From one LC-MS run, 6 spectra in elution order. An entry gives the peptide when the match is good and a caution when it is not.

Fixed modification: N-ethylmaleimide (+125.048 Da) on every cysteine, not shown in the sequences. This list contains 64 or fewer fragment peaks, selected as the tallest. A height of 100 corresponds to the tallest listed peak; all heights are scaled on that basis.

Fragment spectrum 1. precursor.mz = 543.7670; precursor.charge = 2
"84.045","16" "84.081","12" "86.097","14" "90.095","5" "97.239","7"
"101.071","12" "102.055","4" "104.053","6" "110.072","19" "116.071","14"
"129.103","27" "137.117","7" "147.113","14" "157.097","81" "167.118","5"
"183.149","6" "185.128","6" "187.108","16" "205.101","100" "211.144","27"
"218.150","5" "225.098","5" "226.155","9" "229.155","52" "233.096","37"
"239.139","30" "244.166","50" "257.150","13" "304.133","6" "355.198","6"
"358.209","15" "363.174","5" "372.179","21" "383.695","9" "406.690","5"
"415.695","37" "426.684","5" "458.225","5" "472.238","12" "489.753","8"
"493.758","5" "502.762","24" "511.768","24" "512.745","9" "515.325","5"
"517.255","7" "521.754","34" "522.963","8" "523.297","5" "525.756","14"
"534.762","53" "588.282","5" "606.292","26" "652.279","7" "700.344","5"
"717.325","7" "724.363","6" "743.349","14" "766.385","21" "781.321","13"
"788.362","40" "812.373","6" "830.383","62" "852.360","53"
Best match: [Acetyl]-TLSHSQM[Oxidation]PK - very likely
Fragment ions: 84.045 immonium Q-NH3 | 84.081 immonium K-NH3 | 86.097 immonium L/I | 101.071 immonium Q | 104.053 immonium M | 110.072 immonium H | 116.071 a1 | 129.103 y1-H2O | 147.113 y1 | 226.155 y2-H2O | 229.155 a2 | 239.139 b2-H2O | 244.166 y2 | 257.150 b2 | 363.174 y6-H2O++ | 372.179 y6++ | 383.695 y7-CH4SO++ | 406.690 y7-H2O++ | 415.695 y7++ | 472.238 y8++ | 511.768 parent-CH4SO++ | 534.762 parent-H2O++ | 588.282 y5-H2O | 606.292 y5 | 743.349 y6 | 766.385 y7-CH4SO | 812.373 y7-H2O | 830.383 y7

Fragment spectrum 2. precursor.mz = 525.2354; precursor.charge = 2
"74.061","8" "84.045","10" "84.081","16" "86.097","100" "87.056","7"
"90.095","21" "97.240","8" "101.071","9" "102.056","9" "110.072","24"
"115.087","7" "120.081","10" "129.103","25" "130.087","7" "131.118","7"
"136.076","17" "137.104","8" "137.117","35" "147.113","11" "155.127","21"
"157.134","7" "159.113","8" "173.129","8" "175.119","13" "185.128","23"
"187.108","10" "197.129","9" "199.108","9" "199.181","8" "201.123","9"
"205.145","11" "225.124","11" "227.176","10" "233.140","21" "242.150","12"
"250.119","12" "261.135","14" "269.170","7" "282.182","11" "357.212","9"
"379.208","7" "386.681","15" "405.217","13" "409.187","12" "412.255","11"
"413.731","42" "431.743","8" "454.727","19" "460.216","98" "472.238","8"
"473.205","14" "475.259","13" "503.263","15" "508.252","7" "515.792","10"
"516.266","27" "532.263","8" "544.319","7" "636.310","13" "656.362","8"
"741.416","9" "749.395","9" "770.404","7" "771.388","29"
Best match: unassigned

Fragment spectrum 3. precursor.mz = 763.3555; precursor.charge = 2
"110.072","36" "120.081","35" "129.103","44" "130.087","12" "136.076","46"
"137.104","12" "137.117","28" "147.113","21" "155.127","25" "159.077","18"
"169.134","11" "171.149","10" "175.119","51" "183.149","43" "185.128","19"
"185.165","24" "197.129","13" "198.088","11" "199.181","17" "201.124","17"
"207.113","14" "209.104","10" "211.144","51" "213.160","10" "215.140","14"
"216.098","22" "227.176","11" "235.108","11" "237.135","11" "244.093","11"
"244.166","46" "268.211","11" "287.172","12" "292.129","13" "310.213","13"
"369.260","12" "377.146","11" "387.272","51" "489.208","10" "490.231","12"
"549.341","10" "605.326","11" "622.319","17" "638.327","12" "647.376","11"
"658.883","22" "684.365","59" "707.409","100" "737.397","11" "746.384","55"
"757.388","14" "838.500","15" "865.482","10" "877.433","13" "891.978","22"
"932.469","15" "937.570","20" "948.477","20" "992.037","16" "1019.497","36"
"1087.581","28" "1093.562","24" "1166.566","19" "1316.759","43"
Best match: TGGGSFSTEWM[Oxidation]TLK[Label:13C(6)15N(2)] - likely; else TGGGSFSTEW[Oxidation]MTLK[Label:13C(6)15N(2)] - long shot
The site of the modification is ambiguous.
Fragment ions (best match): 120.081 immonium F | 137.117 y1-H2O | 155.127 y1 | 159.077 b2 | 198.088 b3-H2O | 216.098 b3 | 268.211 y2 | 369.260 y3 | 489.208 b6-H2O | 684.365 y5-H2O | 932.469 y7 | 1019.497 y8 | 1166.566 y9

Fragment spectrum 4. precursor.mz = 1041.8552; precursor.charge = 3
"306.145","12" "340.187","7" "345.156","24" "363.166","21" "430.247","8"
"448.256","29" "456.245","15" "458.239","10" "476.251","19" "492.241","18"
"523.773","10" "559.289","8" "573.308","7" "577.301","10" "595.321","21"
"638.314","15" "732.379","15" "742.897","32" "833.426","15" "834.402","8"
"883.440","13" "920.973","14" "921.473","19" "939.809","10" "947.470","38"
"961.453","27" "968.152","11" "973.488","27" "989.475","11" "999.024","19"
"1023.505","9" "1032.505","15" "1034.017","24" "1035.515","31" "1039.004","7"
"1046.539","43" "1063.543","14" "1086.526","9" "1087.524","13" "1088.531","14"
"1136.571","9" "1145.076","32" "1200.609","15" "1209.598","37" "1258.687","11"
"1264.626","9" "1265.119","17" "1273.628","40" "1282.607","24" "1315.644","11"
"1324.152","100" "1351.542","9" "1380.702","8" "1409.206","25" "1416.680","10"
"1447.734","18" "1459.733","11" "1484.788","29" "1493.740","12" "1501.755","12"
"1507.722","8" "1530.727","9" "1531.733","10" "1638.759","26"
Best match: GFTGITQEYERPQMPELVVNTHGYTVR picked at isotope +1 - near certain
Fragment ions: 306.145 b3 | 340.187 int(PEL) | 345.156 b4-H2O | 363.166 b4 | 448.256 a5 | 458.239 b5-H2O | 476.251 b5 | 523.773 y9++ | 559.289 b6-H2O | 573.308 y10++ | 577.301 b6 | 595.321 y5 | 732.379 y6 | 742.897 y13++ | 833.426 y7 | 834.402 b8 | 920.973 y16++ | 921.473 y16++ 13C | 939.809 y24+++ | 947.470 y8 | 973.488 y25+++ | 989.475 b17++ | 999.024 y17++ | 1035.515 parent-H2O+++ | 1039.004 b18++ | 1046.539 y9 | 1063.543 y18++ | 1145.076 y19++ | 1209.598 y20++ | 1258.687 y11 | 1264.626 b22++ | 1265.119 y21-NH3++ | 1273.628 y21++ | 1282.607 b11 | 1315.644 y22-NH3++ | 1324.152 y22++ | 1380.702 y23++ | 1409.206 y24++ | 1416.680 b25-NH3++ | 1459.733 y25++ | 1484.788 y13 | 1507.722 b13 | 1638.759 b14

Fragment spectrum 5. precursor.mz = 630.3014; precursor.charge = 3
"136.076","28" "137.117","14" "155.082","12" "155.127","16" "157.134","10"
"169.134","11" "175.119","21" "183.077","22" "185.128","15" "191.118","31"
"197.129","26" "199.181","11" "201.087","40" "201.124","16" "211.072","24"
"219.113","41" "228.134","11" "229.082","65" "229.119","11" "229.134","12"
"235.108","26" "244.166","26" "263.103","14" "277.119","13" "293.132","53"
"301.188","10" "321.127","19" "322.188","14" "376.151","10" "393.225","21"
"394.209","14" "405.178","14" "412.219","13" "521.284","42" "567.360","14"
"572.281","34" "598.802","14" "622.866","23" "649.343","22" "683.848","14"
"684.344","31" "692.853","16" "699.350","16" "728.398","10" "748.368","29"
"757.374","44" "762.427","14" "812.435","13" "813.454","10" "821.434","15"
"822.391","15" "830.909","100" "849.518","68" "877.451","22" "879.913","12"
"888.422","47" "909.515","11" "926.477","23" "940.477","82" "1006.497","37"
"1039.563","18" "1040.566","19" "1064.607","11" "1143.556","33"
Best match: [Acetyl]-ADFEQLHEDLQQAFR - very likely
Fragment ions: 175.119 y1 | 191.118 int(AF-CO) | 201.087 a2 | 201.124 int(DL-CO) | 211.072 b2-H2O | 219.113 int(AF) | 229.082 b2 | 229.119 int(DL) | 235.108 int(DF-CO) | 263.103 int(DF) | 277.119 int(FE) | 322.188 y2 | 376.151 b3 | 393.225 y3 | 405.178 int(FEQ) | 521.284 y4 | 572.281 y9++ | 649.343 y5 | 683.848 y11-H2O++ | 684.344 y11-NH3++ | 692.853 y11++ | 748.368 y12-H2O++ | 757.374 y12++ | 762.427 y6 | 822.391 y13-NH3++ | 830.909 y13++ | 877.451 y7 | 879.913 y14-NH3++ | 888.422 y14++ | 1006.497 y8 | 1143.556 y9

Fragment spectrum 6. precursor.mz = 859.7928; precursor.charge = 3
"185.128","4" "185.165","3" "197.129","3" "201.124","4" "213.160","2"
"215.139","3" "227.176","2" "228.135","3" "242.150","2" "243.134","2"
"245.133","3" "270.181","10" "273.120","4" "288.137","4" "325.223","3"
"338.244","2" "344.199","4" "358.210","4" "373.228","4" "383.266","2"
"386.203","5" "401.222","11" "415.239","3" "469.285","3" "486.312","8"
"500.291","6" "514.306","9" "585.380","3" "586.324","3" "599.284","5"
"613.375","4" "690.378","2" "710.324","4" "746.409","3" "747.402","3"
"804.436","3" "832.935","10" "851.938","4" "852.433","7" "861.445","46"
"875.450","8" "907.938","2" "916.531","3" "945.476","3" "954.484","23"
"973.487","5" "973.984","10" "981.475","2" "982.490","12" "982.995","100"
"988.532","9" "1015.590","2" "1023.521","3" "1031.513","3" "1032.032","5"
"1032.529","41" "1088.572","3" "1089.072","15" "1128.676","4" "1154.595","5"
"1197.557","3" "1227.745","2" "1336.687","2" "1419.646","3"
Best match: LGVMLVGWGGNNGSTLTAALEANR[Label:13C(6)15N(4)]R[Label:13C(6)15N(4)] - very likely
Fragment ions: 185.128 y1 | 185.165 int(LV-CO) | 197.129 int(TL-H2O) | 213.160 int(LV) | 215.139 int(TL) | 243.134 int(LE) | 245.133 int(ML) | 270.181 b3 | 288.137 int(GVM) | 344.199 int(VML) | 373.228 a4 | 401.222 b4 | 486.312 a5 | 514.306 b5 | 585.380 a6 | 613.375 b6 | 690.378 y13++ | 747.402 y14++ | 832.935 y16++ | 852.433 y17-H2O++ | 861.445 y17++ | 945.476 y18-H2O++ | 954.484 y18++ | 973.984 y19-H2O++ | 982.995 y19++ | 1023.521 y20-H2O++ | 1032.529 y20++ | 1089.072 y21++ | 1154.595 y22++

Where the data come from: Derived from Drosophila melanogaster. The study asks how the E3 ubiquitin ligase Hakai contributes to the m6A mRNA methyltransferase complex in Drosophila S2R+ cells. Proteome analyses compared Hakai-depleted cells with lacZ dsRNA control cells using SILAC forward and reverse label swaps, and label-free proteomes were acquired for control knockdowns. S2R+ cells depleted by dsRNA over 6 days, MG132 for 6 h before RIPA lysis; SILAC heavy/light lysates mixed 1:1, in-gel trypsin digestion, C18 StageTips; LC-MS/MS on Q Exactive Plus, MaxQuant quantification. Experimental condition: strain: S2R+; material: cells; silac mix: Hakai knockdown (heavy) vs lacZ control knockdown (light), forward. The enzyme used for digestion was trypsin. For these measurements the instrument was Q Exactive Plus and fragmentation was done by HCD.